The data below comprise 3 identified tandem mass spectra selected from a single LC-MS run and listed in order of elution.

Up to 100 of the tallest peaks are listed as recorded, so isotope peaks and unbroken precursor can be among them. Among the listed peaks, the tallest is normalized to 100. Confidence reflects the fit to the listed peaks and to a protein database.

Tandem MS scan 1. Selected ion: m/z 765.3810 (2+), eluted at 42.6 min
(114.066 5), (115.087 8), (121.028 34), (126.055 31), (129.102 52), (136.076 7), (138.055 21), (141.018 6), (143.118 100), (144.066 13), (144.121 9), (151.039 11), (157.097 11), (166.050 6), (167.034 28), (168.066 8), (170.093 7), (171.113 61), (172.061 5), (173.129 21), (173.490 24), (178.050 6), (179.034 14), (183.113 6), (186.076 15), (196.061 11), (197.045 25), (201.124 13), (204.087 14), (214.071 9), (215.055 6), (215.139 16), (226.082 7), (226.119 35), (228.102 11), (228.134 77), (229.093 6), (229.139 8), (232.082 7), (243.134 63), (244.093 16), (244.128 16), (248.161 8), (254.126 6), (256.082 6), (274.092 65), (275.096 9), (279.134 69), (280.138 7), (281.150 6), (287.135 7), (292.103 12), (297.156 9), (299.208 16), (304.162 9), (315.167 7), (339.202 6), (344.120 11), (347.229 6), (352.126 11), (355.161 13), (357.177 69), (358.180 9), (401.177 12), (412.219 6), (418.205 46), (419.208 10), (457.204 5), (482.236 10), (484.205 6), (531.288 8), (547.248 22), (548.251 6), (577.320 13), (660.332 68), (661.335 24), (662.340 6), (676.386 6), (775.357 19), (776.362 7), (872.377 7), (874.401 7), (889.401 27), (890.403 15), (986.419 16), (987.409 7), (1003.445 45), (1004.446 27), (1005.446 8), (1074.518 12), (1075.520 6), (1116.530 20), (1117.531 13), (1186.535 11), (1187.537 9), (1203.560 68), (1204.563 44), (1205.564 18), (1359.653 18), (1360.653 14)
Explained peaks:
143.118 a2
144.121 a2 13C
171.113 b2
226.119 internal-GVS-H2O
228.134 b3
229.139 b3 13C
244.128 internal-GVS
287.135 y2-NH3
297.156 internal-SLN-H2O
304.162 y2
315.167 internal-SLN
344.120 internal-NND
357.177 internal-LEN
358.180 internal-LEN 13C
401.177 y3-NH3
418.205 y3
419.208 y3 13C
457.204 internal-LNND
547.248 y4
548.251 y4 13C
660.332 y5
661.335 y5 13C
662.340 y5 13C2
775.357 y6
776.362 y6 13C
872.377 y7-NH3
889.401 y7
890.403 y7 13C
986.419 y8-NH3
1003.445 y8
1004.446 y8 13C
1005.446 y8 13C2
1116.530 y9
1117.531 y9 13C
1186.535 y10-NH3
1187.537 y10-NH3 13C
1203.560 y10
1204.563 y10 13C
1205.564 y10 13C2
1359.653 y12
1360.653 y12 13C
Putative IDs: {"AVGVSLNNDLENRE": "99%"}
Elemental formula: C62H104N20O25

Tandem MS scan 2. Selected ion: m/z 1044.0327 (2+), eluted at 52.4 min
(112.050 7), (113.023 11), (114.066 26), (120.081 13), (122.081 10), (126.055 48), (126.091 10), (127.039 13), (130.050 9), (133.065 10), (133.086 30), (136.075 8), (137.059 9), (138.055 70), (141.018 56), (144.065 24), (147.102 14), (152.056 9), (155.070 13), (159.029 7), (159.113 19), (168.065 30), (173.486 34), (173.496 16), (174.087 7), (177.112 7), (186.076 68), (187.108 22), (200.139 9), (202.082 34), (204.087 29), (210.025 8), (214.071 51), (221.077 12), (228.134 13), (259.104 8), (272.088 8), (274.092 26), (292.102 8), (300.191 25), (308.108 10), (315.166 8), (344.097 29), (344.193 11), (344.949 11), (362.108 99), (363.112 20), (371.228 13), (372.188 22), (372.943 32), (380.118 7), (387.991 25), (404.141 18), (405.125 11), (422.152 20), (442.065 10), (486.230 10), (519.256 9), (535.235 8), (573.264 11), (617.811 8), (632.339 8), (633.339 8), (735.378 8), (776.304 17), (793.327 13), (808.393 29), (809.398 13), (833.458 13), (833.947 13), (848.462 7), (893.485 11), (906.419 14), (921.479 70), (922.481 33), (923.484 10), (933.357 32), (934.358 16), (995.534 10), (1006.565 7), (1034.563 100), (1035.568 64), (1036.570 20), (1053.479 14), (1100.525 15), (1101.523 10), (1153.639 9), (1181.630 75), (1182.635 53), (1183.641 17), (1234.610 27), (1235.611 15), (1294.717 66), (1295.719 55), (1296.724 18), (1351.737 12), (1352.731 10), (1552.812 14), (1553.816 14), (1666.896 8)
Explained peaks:
120.081 immonium F
159.113 a2
187.108 b2
221.077 y2
259.104 internal-GSN
300.191 b3
308.108 y3
315.166 internal-SNI
371.228 b4
372.188 internal-IGSN
404.141 y4-H2O
405.125 y4-NH3
422.152 y4
535.235 y5
776.304 y8-NH3
793.327 y8
808.393 b8
809.398 b8 13C
833.458 b16^2
893.485 a9
906.419 y9
921.479 b9
922.481 b9 13C
923.484 b9 13C2
1006.565 a10
1034.563 b10
1035.568 b10 13C
1036.570 b10 13C2
1053.479 y10
1153.639 a11
1181.630 b11
1182.635 b11 13C
1183.641 b11 13C2
1294.717 b12
1295.719 b12 13C
1296.724 b12 13C2
1351.737 b13
1352.731 b13 13C
1552.812 b15
1553.816 b15 13C
Putative IDs: {"SVLAADNHLIFIGSNINSSD": "90%"}
Elemental formula: C90H143N25O32

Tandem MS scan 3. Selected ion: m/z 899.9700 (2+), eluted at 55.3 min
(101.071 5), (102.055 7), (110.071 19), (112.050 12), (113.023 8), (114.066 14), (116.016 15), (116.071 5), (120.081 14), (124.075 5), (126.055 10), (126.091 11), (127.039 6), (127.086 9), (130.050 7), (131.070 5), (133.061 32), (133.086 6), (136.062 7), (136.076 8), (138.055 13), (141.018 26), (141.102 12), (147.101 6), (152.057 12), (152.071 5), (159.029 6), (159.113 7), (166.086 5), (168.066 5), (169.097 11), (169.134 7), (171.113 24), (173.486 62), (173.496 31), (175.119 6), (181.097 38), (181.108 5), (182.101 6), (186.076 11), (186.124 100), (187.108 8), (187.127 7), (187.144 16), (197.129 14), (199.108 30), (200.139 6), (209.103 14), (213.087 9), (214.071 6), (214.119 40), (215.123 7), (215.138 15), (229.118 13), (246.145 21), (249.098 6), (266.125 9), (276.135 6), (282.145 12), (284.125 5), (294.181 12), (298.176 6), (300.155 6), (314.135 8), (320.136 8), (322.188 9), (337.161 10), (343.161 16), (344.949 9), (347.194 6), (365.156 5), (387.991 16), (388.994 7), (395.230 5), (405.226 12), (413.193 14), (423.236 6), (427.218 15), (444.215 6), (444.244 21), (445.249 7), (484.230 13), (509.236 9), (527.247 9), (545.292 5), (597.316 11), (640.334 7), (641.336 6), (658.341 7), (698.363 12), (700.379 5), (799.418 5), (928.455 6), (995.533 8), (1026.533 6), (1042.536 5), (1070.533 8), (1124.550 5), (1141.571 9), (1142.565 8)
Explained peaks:
101.071 immonium Q
102.055 immonium E
110.071 immonium H
120.081 immonium F
133.061 y1
186.124 a2
187.127 a2 13C
214.119 b2
215.123 b2 13C
229.118 y2-NH3
246.145 y2
282.145 internal-TPT-H2O
300.155 internal-TPT
322.188 internal-HAI
337.161 internal-QHA
343.161 b3
347.194 y3
413.193 internal-FQH
423.236 internal-HAIT
427.218 y4-NH3
444.244 y4
445.249 y4 13C
484.230 internal-FQHA
527.247 b5-H2O
545.292 y5
640.334 b6-H2O
658.341 b6
1042.536 a9
1070.533 b9
1141.571 b10
1142.565 b10 13C
Putative IDs: {"NVETTLFQHAITPTLN": "99%"}
Elemental formula: C80H127N21O26

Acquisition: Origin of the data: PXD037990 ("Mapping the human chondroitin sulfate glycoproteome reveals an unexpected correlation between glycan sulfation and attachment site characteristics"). Glycoproteomic method development for site-specific sequencing of chondroitin sulfate chains on proteoglycan core proteins from human urine of healthy individuals. Enriched glycopeptides from one urine sample were partially (30 s) or exhaustively (3 h) depolymerized with chondroitinase ABC, and a second sample was treated with heparinase only to analyse intact chondroitin sulfate glycopeptides. Experimental condition: organism: Homo sapiens; material: urine; clinical group: healthy; extract: strong anion exchange enriched chondroitin sulfate glycopeptides. The protease used was trypsin. Recorded with HCD fragmentation (instrument: Orbitrap Fusion).